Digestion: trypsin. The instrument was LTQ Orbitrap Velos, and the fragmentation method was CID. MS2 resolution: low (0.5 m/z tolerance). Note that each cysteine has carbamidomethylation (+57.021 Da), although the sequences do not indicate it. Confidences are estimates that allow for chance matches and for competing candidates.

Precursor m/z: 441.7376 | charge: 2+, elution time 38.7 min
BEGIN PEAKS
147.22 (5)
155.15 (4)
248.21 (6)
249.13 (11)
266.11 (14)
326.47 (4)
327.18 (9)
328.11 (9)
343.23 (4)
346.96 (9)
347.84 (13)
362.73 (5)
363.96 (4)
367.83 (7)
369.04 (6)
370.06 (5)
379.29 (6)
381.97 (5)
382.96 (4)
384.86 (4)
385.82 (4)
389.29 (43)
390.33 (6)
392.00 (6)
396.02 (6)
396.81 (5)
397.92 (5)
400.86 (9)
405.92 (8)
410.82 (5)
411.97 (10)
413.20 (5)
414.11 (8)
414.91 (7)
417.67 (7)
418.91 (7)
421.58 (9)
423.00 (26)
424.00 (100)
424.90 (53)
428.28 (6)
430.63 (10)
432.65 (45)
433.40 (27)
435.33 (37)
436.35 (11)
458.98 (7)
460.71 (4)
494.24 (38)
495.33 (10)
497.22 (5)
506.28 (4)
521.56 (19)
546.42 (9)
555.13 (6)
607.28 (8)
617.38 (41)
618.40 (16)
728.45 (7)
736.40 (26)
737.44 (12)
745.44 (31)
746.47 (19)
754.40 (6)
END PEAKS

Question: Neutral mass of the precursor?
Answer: The calculation (m/z − 1.00728) × 2 returns 881.461 Da.

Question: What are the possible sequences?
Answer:
#1 HQLDLEK - near certain, 99%

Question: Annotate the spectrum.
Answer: {"precursor-H2O++": 432.65, "y3+": 389.29, "y5+": 617.38, "b4+": 494.24, "y6+": 745.44, "b6+": 736.40, "y6+ isotope": 746.47, "y5+ isotope": 618.40, "b2+": 266.11, "b6+ isotope": 737.44, "b2-NH3+": 249.13, "b4+ isotope": 495.33, "b5+": 607.28, "y6-NH3+": 728.45, "y3+ isotope": 390.33, "b2-H2O+": 248.21, "b3+": 379.29, "y1+": 147.22}

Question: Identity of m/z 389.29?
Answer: You are looking at y3+ at m/z 389.29, which corresponds to the last 3 residues (LEK), charge 1+.

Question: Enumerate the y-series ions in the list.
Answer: y1, y3, y5 and y6.

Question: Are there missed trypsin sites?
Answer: The peptide contains none.